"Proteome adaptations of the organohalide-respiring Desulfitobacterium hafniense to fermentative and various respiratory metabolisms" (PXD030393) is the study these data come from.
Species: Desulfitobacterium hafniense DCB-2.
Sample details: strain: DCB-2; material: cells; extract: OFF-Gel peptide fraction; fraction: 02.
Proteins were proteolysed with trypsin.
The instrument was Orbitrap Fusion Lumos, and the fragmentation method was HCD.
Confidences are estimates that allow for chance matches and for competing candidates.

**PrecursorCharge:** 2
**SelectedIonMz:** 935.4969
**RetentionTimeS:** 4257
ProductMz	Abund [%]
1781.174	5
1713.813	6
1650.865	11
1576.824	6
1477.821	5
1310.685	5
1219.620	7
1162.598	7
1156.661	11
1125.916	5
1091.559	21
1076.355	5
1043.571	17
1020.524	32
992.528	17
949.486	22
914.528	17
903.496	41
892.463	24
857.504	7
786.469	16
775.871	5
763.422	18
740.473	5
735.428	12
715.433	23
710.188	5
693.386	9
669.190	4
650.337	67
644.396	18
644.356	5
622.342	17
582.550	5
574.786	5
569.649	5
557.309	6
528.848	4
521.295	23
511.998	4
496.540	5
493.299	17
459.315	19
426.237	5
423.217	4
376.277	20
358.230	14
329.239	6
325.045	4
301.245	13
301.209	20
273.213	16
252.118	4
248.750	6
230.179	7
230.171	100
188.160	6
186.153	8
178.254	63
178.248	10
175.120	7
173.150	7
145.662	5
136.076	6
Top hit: (tmt)-AGYEIEGAAAGQM(ox)K(tmt)
Probability: 99%
Modified residues: a TMT 6/10/11-plex tag on the N-terminus, oxidation on M13 and a TMT 6/10/11-plex tag on K14
Molecular formula: C75[13C]8H134N18[15N]2O26S
Precursor error: +4.5 ppm
Share of listed intensity explained: 70%
Cleavages seen: 12 of 13
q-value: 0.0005
Protein's organism: Desulfitobacterium hafniense
Neutral mass: 1868.979 Da
Order not fixed by the main ion series: Q12-M13
Labelled peaks:
| m/z | ion |
|---|---|
| 136.076 | immonium Y |
| 230.171 | cleaved tag |
| 273.213 | a1 |
| 301.209 | b1 |
| 358.230 | b2 |
| 376.277 | y1 |
| 459.315 | y2-CH4SO |
| 493.299 | a3 |
| 521.295 | b3 |
| 622.342 | a4 |
| 644.396 | y4-CH4SO |
| 650.337 | b4 |
| 715.433 | y5-CH4SO |
| 735.428 | a5 |
| 763.422 | b5 |
| 786.469 | y6-CH4SO |
| 857.504 | y7-CH4SO |
| 892.463 | b6 |
| 903.496 | precursor-CH4SO 2+ |
| 914.528 | y8-CH4SO |
| 949.486 | b7 |
| 992.528 | a8 |
| 1020.524 | b8 |
| 1043.571 | y9-CH4SO |
| 1091.559 | b9 |
| 1156.661 | y10-CH4SO |
| 1162.598 | b10 |
| 1219.620 | b11 |